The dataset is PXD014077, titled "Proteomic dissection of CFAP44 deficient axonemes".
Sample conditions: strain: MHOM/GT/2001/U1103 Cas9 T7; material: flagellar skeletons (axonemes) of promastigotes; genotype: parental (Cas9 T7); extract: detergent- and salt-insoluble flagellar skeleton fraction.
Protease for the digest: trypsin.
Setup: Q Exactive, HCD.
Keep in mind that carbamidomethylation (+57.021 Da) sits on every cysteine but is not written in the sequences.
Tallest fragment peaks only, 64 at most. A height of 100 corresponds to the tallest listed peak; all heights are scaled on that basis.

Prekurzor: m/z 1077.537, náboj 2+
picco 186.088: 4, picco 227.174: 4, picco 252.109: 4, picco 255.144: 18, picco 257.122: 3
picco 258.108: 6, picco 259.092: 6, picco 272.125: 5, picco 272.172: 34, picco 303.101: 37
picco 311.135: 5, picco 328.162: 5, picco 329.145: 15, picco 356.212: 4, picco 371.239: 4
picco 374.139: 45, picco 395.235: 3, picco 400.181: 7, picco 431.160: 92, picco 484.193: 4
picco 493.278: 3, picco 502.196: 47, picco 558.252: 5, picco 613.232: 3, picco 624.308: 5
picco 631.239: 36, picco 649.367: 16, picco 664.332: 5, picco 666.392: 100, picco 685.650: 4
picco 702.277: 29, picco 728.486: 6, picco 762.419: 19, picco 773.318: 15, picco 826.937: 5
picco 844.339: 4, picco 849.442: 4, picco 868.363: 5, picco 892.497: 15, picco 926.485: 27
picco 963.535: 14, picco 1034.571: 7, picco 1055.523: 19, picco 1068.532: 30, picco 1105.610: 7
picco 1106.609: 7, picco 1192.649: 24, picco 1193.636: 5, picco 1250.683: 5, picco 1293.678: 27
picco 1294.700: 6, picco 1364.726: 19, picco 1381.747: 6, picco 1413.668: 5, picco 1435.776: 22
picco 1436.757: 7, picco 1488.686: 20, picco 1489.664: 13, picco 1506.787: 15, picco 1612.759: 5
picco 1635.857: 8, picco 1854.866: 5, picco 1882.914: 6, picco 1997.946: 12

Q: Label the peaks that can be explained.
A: 255.144 = y2-NH3; 258.108 = internal-EAG; 272.125 = internal-AEA; 272.172 = y2; 303.101 = b2; 329.145 = internal-EAGA; 371.239 = y3; 374.139 = b3; 431.160 = b4; 502.196 = b5; 613.232 = b6-H2O; 631.239 = b6; 649.367 = y6-NH3; 666.392 = y6; 702.277 = b7; 762.419 = y16++; 773.318 = b8; 826.937 = y17++; 892.497 = y8-NH3; 926.485 = y20++; 963.535 = y9-NH3; 1034.571 = y10-NH3; 1068.532 = precursor-H2O++; 1105.610 = y11-NH3; 1106.609 = y11-NH3 13C; 1192.649 = y12-NH3; 1293.678 = y13-NH3; 1364.726 = y14-NH3; 1381.747 = y14; 1435.776 = y15-NH3; 1488.686 = b16; 1506.787 = y16-NH3; 1635.857 = y17-NH3; 1882.914 = b20

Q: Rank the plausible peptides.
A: {"[+42.0106]-MEAGAEAAATSAAASRPPTVPR": "99%"}

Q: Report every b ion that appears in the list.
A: b2, b3, b4, b5, b6, b7, b8, b16 and b20.

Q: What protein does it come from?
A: asparaginase (LMXM_15_0390, E9AQ41), residues 1 to 22.

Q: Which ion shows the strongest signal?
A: Peak at m/z 666.392, assigned y6: the last 6 residues (PPTVPR), charge 1+.